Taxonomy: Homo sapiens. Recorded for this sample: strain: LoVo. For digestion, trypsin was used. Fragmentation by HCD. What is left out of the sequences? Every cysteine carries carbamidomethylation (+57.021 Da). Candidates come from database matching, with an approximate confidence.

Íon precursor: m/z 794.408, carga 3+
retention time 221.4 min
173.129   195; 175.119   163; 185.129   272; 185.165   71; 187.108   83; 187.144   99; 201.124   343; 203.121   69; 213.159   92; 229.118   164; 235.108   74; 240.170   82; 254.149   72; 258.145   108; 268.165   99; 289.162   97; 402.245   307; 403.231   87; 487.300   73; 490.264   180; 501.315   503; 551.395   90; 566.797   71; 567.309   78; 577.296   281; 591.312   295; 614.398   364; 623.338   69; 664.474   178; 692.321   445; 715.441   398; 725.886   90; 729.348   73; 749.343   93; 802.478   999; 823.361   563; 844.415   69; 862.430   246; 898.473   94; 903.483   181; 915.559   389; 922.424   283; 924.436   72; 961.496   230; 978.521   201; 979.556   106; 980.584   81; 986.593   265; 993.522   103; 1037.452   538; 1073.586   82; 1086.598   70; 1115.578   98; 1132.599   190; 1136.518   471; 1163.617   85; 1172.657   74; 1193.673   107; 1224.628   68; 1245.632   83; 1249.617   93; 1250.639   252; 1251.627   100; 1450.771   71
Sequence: IAAGSSDFLVK(+43.01)IVDVMDSSQQK (99%)
Elemental formula: C102H169N27O36S
Theoretical neutral mass: 2380.1944 Da
Explained intensity: 37%
Neutral mass: 2380.202 Da
Order not fixed by the main ion series: I1-A2, A3-F8, Q20-K22
Matched peaks: 185.129 (b2) | 258.145 (y2-NH3) | 403.231 (y3) | 490.264 (y4) | 566.797 (b11(2+)) | 577.296 (y5) | 623.338 (b12(2+)) | 692.321 (y6) | 749.343 (b8) | 823.361 (y7) | 844.415 (b9-H2O) | 862.430 (b9) | 922.424 (y8) | 961.496 (b10) | 1037.452 (y9) | 1115.578 (b11-NH3) | 1132.599 (b11) | 1136.518 (y10) | 1249.617 (y11)